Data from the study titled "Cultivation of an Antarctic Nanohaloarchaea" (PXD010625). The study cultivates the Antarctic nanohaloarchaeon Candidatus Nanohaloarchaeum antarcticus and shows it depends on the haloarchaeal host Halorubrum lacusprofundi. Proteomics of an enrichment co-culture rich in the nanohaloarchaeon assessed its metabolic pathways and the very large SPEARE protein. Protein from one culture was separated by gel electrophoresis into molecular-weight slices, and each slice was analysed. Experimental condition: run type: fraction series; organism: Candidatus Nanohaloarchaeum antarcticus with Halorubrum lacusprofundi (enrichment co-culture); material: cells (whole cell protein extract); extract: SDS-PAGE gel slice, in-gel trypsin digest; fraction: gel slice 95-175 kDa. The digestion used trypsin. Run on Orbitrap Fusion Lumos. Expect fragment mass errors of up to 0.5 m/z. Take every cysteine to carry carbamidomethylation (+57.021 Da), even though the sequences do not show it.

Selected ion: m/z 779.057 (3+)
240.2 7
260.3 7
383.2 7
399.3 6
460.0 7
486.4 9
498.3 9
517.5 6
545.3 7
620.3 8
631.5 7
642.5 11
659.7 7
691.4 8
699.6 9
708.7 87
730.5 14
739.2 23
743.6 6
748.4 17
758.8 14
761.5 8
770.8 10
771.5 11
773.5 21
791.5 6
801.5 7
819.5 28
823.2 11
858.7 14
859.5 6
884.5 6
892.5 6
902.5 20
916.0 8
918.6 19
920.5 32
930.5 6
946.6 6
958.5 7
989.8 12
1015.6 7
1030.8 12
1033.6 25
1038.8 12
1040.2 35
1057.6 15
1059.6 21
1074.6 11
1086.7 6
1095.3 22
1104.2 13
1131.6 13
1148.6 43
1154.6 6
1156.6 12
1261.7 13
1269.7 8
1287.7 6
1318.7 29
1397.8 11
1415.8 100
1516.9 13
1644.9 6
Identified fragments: 260.3 = y2 | 486.4 = y4 | 642.5 = y5 | 771.5 = y6 | 918.6 = y7 | 460.0 = y7++ | 1033.6 = y8 | 517.5 = y8++ | 1148.6 = y9 | 1261.7 = y10 | 631.5 = y10++ | 1318.7 = y11 | 1415.8 = y12 | 708.7 = y12++ | 1516.9 = y13 | 758.8 = y13++ | 1644.9 = y15 | 823.2 = y15++ | 858.7 = y16++ | 916.0 = y17++ | 989.8 = y18++ | 1040.2 = y19++ | 1104.2 = y20++ | 620.3 = b5 | 691.4 = b6 | 748.4 = b7 | 819.5 = b8 | 920.5 = b9 | 1074.6 = b11 | 1038.8 = b19++ | 1015.6 = y8-H2O | 1131.6 = y9-NH3 | 1397.8 = y12-H2O | 699.6 = y12-H2O++ | 240.2 = b2-NH3 | 801.5 = b8-H2O | 902.5 = b9-H2O | 1057.6 = b11-NH3 | 791.5 = a8 | 892.5 = a9 | 1095.3 = b20++ or y20-H2O++ | 773.5 = p-H2O+++
Peptide call: KQTFDAGATPGLDDFERPELK
P(correct): 0.99
Other possibilities: none found
Mods: none
Molecular formula: C103H159N27O35
Calculated mass: 2334.1492 Da
Matched intensity: 79%
Cleavages seen: 18 of 20
Neutral mass: 2334.149 Da
Order not shown by the fragments: P18-E19, L20-K21